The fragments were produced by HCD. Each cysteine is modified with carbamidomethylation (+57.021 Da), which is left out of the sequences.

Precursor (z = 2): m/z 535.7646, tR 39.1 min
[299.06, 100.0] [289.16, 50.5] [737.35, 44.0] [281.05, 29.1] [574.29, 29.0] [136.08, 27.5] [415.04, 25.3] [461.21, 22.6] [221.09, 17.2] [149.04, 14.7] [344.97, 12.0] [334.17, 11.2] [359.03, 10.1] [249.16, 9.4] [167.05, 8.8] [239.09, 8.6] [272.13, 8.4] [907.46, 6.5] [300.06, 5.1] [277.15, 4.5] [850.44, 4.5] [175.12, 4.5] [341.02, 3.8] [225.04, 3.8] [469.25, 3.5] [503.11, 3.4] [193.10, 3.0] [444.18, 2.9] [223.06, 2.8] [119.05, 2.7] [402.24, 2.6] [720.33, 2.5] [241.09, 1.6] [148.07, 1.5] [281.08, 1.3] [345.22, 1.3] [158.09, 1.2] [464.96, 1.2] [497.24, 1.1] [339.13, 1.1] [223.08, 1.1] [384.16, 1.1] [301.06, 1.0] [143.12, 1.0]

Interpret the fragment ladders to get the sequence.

A precursor at m/z 535.7646 with charge 2+ means a neutral mass of 1069.515 Da.

y series (read from the C-terminus; start 19.018, water plus a proton):
y1 175.12: +156.10 = R
y2 289.16: +114.04 = N
y4 461.21: +172.05 = a gap (could be D + G, in either order)
y5 574.29: +113.08 = L/I
y6 737.35: +163.06 = Y
y7 850.44: +113.09 = L/I
y8 907.46: +57.02 = G
From the final y ion to the full peptide (MH+): 163.06 = Y

b series, read from the N-terminus, beginning at a proton (1.007):
b2 221.09: +220.08 = a gap (could be G + Y, in either order)
b3 334.17: +113.08 = L/I
b4 497.24: +163.07 = Y

Partial sequence: YGLYL[172.05 Da]NR. L stands for leucine or isoleucine, which have the same mass.

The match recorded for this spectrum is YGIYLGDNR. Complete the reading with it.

172.05 = GD (calculated 172.048)
Total: 1069.519 Da calculated, 1069.515 Da from the precursor.

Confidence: 99%
Peak assignments:
- 175.12: y1 +R
- 289.16: y2 +N
- 461.21: y4 +GD
- 574.29: y5 +L
- 737.35: y6 +Y
- 850.44: y7 +I
- 907.46: y8 +G
- 221.09: b2 +YG
- 334.17: b3 +I
- 497.24: b4 +Y
- 158.09: y1-NH3
- 272.13: y2-NH3
- 444.18: y4-NH3
- 720.33: y6-NH3
- 193.10: a2
- 469.25: a4
- 249.16: internal-IY-CO
- 277.15: internal-IY
- 136.08: immonium Y